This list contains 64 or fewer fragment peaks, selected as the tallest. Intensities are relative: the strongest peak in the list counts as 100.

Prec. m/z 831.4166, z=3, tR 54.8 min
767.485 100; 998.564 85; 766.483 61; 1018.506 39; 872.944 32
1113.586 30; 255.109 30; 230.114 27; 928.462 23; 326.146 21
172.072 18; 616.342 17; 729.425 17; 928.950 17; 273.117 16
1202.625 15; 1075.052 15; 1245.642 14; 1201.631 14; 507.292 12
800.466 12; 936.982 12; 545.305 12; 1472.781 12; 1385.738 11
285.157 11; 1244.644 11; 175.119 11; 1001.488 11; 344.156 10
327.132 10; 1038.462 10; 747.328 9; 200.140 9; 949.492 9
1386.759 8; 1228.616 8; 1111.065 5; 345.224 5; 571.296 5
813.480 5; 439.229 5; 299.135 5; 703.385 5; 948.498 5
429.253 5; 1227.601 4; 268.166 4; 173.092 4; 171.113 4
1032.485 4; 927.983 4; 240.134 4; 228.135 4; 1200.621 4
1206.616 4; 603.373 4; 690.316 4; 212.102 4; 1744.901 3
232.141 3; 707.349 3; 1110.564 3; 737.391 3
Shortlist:
* GNTALYQGGSASGSKDPTALAAEIGR (very strong)
Modified residues: none
Molecular formula: C104H170N32O39
Theoretical neutral mass: 2491.2303 Da
Error: -0.9 ppm
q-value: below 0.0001
Protein match: t-SNARE coiled-coil homology domain-containing protein (DPMN_085452, A0A9D3YCS9)
Observed mass: 2491.228 Da
Order not fixed by the main ion series: G1-N2, G8-A11, G13-K15, P17-T18, A22-E23
Assigned peaks: 998.564 -> y10; 1018.506 -> y21^2+; 872.944 -> y19^2+; 1113.586 -> y11; 255.109 -> b3-H2O; 928.462 -> y20-NH3^2+; 326.146 -> b4-H2O; 172.072 -> b2; 616.342 -> y6; 729.425 -> y7; 273.117 -> b3; 1075.052 -> y22^2+; 800.466 -> y8; 936.982 -> y20^2+; 545.305 -> y5; 1472.781 -> y15; 1385.738 -> y14; 175.119 -> y1; 1001.488 -> b22-NH3^2+; 344.156 -> b4; 327.132 -> b4-NH3; 1111.065 -> y23^2+ iso1; 345.224 -> y3; 439.229 -> b5-H2O; 173.092 -> internal TA; 171.113 -> internal IG; 1744.901 -> y19; 232.141 -> y2; 1110.564 -> y23^2+

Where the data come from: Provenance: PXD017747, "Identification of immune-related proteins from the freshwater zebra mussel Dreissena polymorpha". The origin of the sample is Dreissena polymorpha. The peptides result from digestion with trypsin. Spectra were acquired on Q Exactive HF.